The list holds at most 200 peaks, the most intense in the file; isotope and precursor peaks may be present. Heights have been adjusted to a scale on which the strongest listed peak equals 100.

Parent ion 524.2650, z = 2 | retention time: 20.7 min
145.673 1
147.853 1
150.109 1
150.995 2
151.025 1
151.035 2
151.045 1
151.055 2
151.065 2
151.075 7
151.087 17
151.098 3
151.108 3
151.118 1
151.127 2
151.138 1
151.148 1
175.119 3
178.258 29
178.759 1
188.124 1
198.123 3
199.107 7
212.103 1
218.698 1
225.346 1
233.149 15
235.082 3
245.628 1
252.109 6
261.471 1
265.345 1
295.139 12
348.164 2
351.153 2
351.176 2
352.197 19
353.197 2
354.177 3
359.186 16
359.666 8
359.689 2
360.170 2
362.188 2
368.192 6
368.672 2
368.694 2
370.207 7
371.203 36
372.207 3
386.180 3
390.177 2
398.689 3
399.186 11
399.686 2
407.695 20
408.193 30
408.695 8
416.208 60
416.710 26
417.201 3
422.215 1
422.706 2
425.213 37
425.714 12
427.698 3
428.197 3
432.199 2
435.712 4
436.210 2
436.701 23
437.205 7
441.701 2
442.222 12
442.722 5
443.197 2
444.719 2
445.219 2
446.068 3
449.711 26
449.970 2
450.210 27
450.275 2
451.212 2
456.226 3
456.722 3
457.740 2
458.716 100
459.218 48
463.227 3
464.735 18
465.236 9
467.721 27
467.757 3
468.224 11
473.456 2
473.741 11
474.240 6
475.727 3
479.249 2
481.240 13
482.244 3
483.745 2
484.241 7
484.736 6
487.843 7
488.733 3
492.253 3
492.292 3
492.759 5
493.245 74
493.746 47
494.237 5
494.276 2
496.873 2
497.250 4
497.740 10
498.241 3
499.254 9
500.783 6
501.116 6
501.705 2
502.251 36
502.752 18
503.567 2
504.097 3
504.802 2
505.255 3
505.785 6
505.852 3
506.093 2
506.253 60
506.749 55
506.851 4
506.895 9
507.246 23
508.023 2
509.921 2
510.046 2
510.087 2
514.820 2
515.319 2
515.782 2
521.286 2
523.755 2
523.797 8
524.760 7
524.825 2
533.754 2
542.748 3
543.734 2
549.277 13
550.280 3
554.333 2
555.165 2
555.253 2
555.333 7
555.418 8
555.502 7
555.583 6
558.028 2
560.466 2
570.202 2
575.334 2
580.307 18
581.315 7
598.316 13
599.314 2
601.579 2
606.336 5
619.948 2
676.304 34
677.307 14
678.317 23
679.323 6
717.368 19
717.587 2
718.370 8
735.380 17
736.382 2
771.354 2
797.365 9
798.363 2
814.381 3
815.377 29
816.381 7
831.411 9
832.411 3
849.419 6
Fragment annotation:
mz,ion
233.149,y2
370.207,y3
499.254,y4
598.316,y5
735.380,y6
368.192,y6²⁺
849.419,y7
425.213,y7²⁺
473.741,y8²⁺
199.107,b2
450.210,b4
549.277,b5
678.317,b6
815.377,b7
408.193,b7²⁺
458.716,b8²⁺
352.197,y3-H2O
481.240,y4-H2O
580.307,y5-H2O
717.368,y6-H2O
359.186,y6-H2O²⁺
831.411,y7-H2O
416.208,y7-H2O²⁺
464.735,y8-H2O²⁺
295.139,b3-H2O
432.199,b4-H2O
797.365,b7-H2O
399.186,b7-H2O²⁺
449.711,b8-H2O²⁺
422.215,a4
521.286,a5
212.103,PN internal
252.109,NH internal
351.176,NHV internal
353.197,y3-H2O M+1
359.689,y6-H2O²⁺ M+1
368.694,y6²⁺ M+1
399.686,b7-H2O²⁺ M+1
408.695,b7²⁺ M+1
416.710,y7-H2O²⁺ M+1
425.714,y7²⁺ M+1
451.212,b4 M+1
459.218,b8²⁺ M+1
465.236,y8-H2O²⁺ M+1
474.240,y8²⁺ M+1
482.244,y4-H2O M+1
550.280,b5 M+1
581.315,y5-H2O M+1
599.314,y5 M+1
679.323,b6 M+1
718.370,y6-H2O M+1
736.382,y6 M+1
798.363,b7-H2O M+1
816.381,b7 M+1
832.411,y7-H2O M+1
Proposed peptide: TPNHVEHTL
ID confidence: high
PTMs: none
Calculated mass: 1046.5145 Da
Mass error: +0.9 ppm
Intensity explained: 46%
Protein: Tensin-1 (TNS1, Q9HBL0)
Species: Homo sapiens
Order taken from the database: none

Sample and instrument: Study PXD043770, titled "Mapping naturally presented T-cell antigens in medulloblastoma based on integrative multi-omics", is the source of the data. Sample species: Homo sapiens. Conditions of this sample: material: brain tumor tissue; clinical group: medulloblastoma; extract: HLA class I immunoprecipitation (W6/32). No enzymatic digestion preceded the measurement of these peptides. Peptides were fragmented with CID and the spectra were recorded on Orbitrap Fusion Lumos.